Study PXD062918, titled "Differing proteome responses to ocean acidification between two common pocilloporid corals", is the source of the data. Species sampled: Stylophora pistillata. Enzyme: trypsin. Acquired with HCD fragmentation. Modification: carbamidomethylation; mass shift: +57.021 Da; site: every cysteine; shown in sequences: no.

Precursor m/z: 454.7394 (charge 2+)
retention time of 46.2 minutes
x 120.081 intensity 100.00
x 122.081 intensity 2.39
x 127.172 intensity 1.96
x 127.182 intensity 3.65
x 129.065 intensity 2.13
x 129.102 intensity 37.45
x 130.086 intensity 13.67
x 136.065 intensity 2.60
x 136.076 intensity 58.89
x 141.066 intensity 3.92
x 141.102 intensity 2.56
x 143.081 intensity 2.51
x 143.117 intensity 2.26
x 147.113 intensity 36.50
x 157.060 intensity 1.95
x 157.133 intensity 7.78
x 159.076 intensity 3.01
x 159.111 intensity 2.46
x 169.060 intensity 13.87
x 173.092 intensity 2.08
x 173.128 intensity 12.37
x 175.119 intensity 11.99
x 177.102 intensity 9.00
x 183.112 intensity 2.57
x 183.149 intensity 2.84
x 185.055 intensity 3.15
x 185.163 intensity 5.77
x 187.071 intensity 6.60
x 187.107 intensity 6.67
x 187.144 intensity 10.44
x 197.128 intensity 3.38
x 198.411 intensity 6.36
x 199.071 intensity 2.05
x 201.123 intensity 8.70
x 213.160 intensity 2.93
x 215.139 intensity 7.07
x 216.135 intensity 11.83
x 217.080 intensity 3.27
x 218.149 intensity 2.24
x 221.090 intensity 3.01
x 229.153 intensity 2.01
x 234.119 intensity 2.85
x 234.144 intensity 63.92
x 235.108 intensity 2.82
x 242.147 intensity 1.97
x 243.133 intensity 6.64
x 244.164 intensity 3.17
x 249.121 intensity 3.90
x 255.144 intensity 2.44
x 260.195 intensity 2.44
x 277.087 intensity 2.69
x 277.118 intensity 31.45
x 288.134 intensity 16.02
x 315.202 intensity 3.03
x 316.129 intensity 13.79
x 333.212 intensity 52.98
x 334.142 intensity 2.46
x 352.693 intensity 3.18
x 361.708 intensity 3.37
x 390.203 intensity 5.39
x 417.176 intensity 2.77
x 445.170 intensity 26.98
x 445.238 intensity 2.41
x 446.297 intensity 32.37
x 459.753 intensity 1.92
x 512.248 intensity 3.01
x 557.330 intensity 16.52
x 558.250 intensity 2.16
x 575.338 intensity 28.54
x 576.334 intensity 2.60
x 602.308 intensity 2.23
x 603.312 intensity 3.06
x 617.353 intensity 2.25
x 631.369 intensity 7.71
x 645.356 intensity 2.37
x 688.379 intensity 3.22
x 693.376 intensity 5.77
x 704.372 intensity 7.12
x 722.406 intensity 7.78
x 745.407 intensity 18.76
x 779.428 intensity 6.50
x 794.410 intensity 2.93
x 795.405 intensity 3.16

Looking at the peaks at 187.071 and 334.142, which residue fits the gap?
Here the gap is 147.071, a match for phenylalanine (F) with its residue mass of 147.068.

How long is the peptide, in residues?
Residue count: 8.

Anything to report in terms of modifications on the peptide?
No, none.

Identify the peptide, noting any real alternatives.
EGFEIVSK, probability 99%

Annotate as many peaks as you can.
120.08 (imm F), 129.10 (y1-18), 130.09 (y1-17), 147.11 (y1), 159.08 (a2), 159.11 (int(VS-28)), 169.06 (b2-18), 185.16 (int(IV-28)), 187.07 (b2), 187.11 (int(VS)), 213.16 (int(IV)), 215.14 (y4-17^2), 216.14 (y2-18), 234.14 (y2), 243.13 (int(EI)), 249.12 (int(FE-28)), 277.12 (int(FE)), 315.20 (y3-18), 316.13 (b3-18), 333.21 (y3), 334.14 (b3), 361.71 (y6^2), 390.20 (int(FEI)), 445.17 (b4-18), 446.30 (y4), 557.33 (y5-18), 558.25 (b5-18), 575.34 (y5), 722.41 (y6), 779.43 (y7)

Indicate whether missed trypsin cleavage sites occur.
It has none.

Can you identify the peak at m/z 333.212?
That peak, m/z 333.212, is y3: the last 3 residues (VSK), charge 1+.

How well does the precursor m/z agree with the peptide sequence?
Theory gives m/z 454.7398; the error is then -0.9 ppm.